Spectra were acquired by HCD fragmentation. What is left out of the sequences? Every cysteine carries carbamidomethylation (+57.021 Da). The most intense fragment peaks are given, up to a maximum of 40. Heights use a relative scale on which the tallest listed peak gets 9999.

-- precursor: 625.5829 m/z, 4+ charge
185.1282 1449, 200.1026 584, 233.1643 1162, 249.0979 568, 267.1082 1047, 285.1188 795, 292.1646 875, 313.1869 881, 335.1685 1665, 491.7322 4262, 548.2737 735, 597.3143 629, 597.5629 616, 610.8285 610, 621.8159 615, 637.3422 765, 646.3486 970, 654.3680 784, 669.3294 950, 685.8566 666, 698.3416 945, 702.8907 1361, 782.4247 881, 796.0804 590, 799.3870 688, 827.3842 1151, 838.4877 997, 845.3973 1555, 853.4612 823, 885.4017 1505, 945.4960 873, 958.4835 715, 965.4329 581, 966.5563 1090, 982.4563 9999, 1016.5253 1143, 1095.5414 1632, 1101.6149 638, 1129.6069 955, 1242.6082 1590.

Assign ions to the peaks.
ion	m/z
y2	285.1188
y5	669.3294
y5++	335.1685
y7	885.4017
y8	982.4563
y8++	491.7322
y9	1095.5414
y9++	548.2737
y10	1242.6082
y11++	685.8566
y19+++	796.0804
y19++++	597.3143
b2	185.1282
b3	313.1869
b7	838.4877
b9	1129.6069
b11++	702.8907
y2-H2O	267.1082
y8-NH3	965.4329
a9	1101.6149
int(AQ)	200.1026
int(YK)	292.1646
int(PSELRD)	698.3416
y19++++ M+1	597.5629

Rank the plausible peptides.
LAQIRQQQYKFLPSELRDEH
Certainty: very high, 99%
Competing matches: -